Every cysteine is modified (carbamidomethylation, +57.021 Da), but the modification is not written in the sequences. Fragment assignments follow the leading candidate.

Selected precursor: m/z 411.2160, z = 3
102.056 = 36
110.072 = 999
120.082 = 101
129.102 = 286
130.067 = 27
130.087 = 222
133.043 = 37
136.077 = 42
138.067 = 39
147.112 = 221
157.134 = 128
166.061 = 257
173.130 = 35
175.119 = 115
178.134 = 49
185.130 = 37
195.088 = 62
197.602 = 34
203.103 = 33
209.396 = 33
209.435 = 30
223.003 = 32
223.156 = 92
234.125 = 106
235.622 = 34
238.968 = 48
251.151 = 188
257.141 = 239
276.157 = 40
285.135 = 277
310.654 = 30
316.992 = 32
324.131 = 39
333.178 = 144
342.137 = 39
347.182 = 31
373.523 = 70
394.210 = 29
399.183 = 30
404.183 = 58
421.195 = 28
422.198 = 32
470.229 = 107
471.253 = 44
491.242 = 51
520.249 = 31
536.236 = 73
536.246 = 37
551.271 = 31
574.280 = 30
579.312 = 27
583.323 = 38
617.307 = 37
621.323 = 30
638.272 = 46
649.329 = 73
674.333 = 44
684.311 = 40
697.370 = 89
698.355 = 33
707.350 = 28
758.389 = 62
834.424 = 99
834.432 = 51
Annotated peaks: 147.112 y1 +K, 276.157 y2 +E, 333.178 y3 +G, 470.229 y4 +H, 235.622 y4^2, 583.323 y5 +L, 697.370 y6 +N, 834.424 y7 +H, 491.242 y8^2 +F, 373.523 y9^3 +H, 251.151 b2 +IH, 649.329 b5 +FHN, 129.102 y1-H2O, 130.087 y1-NH3, 130.067 y2-NH3^2, 551.271 y9-NH3^2, 223.156 a2, 621.323 a5, 195.088 int(HG), 257.141 int(HF-CO), 285.135 int(HF), 324.131 int(HGE), 536.236 int(HFHN), 102.056 imm(E), 110.072 imm(H), 120.082 imm(F)
Rank 1: IHFHNLHGEK 0.99
Mods: none | Precursor mass error: +0.3 ppm | Bond coverage: 9 of 9 | Order taken from the database: none

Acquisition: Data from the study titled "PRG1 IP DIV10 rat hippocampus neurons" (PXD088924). Species sampled: Rattus norvegicus. Sample conditions: material: primary hippocampal neurons, immunoprecipitate; time: 10 days in vitro. The peptides result from digestion with trypsin. MS/MS acquired on Q Exactive HF-X. Multiply charged fragments may be listed at their singly charged m/z, since the data were charge-deconvoluted.